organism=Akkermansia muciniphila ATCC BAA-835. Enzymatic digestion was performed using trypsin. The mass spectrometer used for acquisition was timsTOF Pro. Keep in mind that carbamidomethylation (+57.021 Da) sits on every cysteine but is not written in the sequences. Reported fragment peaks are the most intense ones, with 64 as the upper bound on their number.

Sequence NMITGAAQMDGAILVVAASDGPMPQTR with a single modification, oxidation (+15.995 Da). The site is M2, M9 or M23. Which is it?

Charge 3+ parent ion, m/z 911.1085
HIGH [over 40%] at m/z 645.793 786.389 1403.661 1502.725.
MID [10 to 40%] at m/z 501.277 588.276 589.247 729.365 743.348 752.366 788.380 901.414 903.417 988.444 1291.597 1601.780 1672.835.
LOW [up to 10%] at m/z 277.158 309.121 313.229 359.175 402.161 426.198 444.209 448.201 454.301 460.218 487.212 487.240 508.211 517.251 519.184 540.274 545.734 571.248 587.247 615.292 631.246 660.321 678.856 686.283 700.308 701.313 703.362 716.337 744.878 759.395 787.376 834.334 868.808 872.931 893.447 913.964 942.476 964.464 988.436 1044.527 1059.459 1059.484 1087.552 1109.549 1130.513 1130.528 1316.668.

So it is M9: NMITGAAQM(ox)DGAILVVAASDGPMPQTR. Compatible with b3+ at 359.175, b4+ at 460.218 and b6+ at 588.276: M9. Not compatible: M2. The ions y7+ at 786.389, b14+ at 1403.661 and b15+ at 1502.725 fit M9 and not M23.

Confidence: confident, 99%
Peak annotations: b3+ (359.175), b4+ (460.218), y4+ (501.277), b5+ (517.251), b6-NH3+ (571.248), b6+ (588.276), y12++ (615.292), y6+ (729.365), y7+ (786.389), b8+ (787.376), y8+ (901.414), y19-NH3++ (964.464), y9+ (988.444), y10+ (1059.484), y11+ (1130.528), b14+ (1403.661), b15+ (1502.725), b16+ (1601.780), b17+ (1672.835)